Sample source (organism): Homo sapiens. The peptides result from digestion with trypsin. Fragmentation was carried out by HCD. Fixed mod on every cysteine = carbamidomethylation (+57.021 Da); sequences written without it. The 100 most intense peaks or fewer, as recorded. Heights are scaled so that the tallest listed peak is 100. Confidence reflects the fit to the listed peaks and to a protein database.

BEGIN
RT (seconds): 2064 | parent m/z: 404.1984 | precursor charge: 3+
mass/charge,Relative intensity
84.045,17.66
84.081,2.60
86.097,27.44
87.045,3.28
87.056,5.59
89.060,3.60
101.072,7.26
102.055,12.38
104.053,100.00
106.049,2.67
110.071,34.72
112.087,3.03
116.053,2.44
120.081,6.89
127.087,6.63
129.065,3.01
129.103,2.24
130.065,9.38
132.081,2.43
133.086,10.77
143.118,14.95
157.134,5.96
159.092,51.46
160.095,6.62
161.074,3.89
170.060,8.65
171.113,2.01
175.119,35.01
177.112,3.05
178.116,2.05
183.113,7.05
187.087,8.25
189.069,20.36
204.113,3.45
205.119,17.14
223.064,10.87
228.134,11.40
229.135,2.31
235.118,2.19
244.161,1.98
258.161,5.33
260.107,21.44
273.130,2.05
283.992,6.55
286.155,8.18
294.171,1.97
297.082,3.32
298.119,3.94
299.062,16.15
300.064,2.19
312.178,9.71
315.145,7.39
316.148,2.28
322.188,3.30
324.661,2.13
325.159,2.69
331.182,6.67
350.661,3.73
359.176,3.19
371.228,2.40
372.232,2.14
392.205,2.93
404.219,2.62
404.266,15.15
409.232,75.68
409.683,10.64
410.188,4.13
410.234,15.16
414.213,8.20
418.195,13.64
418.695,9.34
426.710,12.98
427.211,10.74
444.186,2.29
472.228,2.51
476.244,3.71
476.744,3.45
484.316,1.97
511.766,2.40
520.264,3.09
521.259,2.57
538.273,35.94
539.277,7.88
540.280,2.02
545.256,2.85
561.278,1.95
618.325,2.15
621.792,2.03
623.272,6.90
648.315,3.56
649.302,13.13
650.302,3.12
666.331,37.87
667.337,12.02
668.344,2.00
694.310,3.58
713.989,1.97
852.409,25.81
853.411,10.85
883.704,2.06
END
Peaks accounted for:
m/z 84.045: E-H2O immonium
m/z 101.072: Q immonium
m/z 102.055: E immonium
m/z 104.053: M immonium
m/z 110.071: H immonium
m/z 112.087: R-NH3 immonium
m/z 129.065: int. GA
m/z 143.118: int. AV-CO
m/z 159.092: W immonium
m/z 160.095: W immonium 13C
m/z 161.074: a2
m/z 171.113: int. AV
m/z 175.119: y1
m/z 189.069: b2
m/z 205.119: y3^2
m/z 228.134: int. GAV
m/z 229.135: int. GAV 13C
m/z 235.118: int. PH
m/z 258.161: int. VW-CO
m/z 260.107: b3
m/z 286.155: int. VW
m/z 312.178: y2
m/z 315.145: int. WQ
m/z 316.148: int. WQ 13C
m/z 324.661: y5-H2O^2
m/z 325.159: y5-NH3^2
m/z 331.182: a4
m/z 359.176: b4
m/z 392.205: y3-NH3
m/z 409.232: y3
m/z 410.234: y3 13C
m/z 414.213: int. VWQ
m/z 418.195: y6-NH3^2
m/z 418.695: y6-NH3^2 13C
m/z 426.710: y6^2
m/z 427.211: y6^2 13C
m/z 444.186: int. WQE
m/z 476.244: y7^2
m/z 476.744: y7^2 13C
m/z 511.766: y8^2
m/z 520.264: y4-H2O
m/z 538.273: y4
m/z 539.277: y4 13C
m/z 540.280: y4 13C2
m/z 545.256: b5
m/z 648.315: y5-H2O
m/z 649.302: y5-NH3
m/z 650.302: y5-NH3 13C
m/z 666.331: y5
m/z 667.337: y5 13C
m/z 668.344: y5 13C2
m/z 852.409: y6
m/z 853.411: y6 13C
Putative IDs: {"MGAVWQEPHR": "secure"}
Formula: C53H79N17O14S
Calculated mass: 1209.5713 Da
Precursor error: +1.7 ppm
Intensity explained: 75%
Backbone bonds with an ion: 8 of 9
Taxon: Homo sapiens
Measured neutral mass: 1209.573 Da
Order not fixed by the main ion series: M1-G2